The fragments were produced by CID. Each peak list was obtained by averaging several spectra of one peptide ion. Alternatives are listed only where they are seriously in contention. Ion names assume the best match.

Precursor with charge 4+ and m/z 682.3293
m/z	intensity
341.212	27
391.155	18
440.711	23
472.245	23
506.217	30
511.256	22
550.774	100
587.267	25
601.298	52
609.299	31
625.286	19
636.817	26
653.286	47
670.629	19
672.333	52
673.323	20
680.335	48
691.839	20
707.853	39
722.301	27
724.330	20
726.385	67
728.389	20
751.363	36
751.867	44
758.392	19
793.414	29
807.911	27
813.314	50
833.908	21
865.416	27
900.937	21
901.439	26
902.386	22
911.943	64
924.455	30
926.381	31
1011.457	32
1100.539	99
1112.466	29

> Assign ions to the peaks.
  341.212 y3 +PPK
  726.385 y6 +PC(+57.02)K
  1100.539 y10
  550.774 y10(2+)
  601.298 y11(2+) +T
  636.817 y12(2+) +A
  672.333 y13(2+) +A
  707.853 y14(2+) +A
  472.245 y14(3+)
  751.363 y15(2+) +S
  807.911 y16(2+) +L
  865.416 y17(2+) +D
  900.937 y18(2+) +A
  506.217 b4
  653.286 b5 +F
  813.314 b6 +C(+57.02)
  926.381 b7 +I
  1112.466 b9 +AD
  625.286 a5
  391.155 internal QDF
  751.867 y15(2+) 13C
  901.439 y18(2+) 13C

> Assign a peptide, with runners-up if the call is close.
VYQDFC(+57.02)IADLSAAATPGGYPC(+57.02)KPPK
Match confidence: 99%

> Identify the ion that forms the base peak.
Identity of m/z 550.774: y10(2+) - the last 10 residues (PGGYPCKPPK), charge 2+.

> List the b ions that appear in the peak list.
b4, b5, b6, b7 and b9.

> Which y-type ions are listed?
y3, y6, y10, y11, y12, y13, y14, y15, y16, y17 and y18.